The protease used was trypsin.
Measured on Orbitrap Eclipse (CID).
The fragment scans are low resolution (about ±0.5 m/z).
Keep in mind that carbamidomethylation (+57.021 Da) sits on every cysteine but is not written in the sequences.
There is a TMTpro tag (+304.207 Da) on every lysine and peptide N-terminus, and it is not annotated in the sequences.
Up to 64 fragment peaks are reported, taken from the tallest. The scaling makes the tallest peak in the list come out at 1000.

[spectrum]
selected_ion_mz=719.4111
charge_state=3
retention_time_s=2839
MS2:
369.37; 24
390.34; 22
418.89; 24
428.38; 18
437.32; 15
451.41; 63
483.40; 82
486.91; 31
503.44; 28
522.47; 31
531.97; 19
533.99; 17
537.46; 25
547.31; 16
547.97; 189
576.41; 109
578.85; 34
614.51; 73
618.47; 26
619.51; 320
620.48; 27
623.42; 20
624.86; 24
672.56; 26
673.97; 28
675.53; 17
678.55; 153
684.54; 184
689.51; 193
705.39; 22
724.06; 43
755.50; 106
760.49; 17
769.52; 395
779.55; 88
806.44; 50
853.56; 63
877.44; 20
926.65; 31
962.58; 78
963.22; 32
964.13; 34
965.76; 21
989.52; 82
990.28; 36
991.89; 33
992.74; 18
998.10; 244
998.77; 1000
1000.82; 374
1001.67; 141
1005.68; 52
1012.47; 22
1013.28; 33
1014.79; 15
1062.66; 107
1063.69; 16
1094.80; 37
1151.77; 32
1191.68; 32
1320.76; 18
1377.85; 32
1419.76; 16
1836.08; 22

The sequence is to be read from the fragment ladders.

Precursor at m/z 719.4111 and 3+, hence neutral mass 2155.211 Da.

y ions in order from the C-terminus, measured from water plus a proton (19.018):
y1 451.41: +432.39 = K(+304.21)
y2 522.47: +71.06 = A
y3 619.51: +97.04 = P
y4 779.55: +160.04 = C(+57.02)
y6 1005.68: +226.13 = a gap that may be E + P, or L/I + L/I (this step gives no order)
y7 1062.66: +56.98 = G
y8 1191.68: +129.02 = E
y9 1320.76: +129.08 = E
y10 1419.76: +99.00 = V
Last y -> MH+ (whole peptide): 736.46 = K(+304.21) with the terminal +304.21

b-ion series, N-terminus onward, starting at 1.007 (a proton):
b? 965.76: +964.75 = residues not identified by this step
b? 1094.80: +129.04 = E
b? 1151.77: +56.97 = G
b? 1377.85: +226.08 = a gap that may be E + P, or L/I + L/I (this step gives no order)

Partial sequence: KVEEG<226.08>CPAK.

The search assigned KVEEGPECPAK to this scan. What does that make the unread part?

226.08: PE, 226.095 by calculation
The peptide's calculated mass is 2155.213 Da.

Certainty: firm
Annotation: 451.41 is y1 +K, 522.47 is y2 +A, 619.51 is y3 +P, 779.55 is y4 +C, 390.34 is y4^2, 1005.68 is y6 +PE, 503.44 is y6^2, 1062.66 is y7 +G, 1191.68 is y8 +E, 1320.76 is y9 +E, 1419.76 is y10 +V, 369.37 is b1^2 +K, 418.89 is b2^2 +V, 965.76 is b3 +E, 483.40 is b3^2, 1094.80 is b4 +E, 547.97 is b4^2, 1151.77 is b5 +G, 576.41 is b5^2, 624.86 is b6^2 +P, 1377.85 is b7 +E, 689.51 is b7^2, 769.52 is b8^2 +C, 853.56 is b10^2 +PA, 620.48 is y3 iso1, 1063.69 is y7 iso1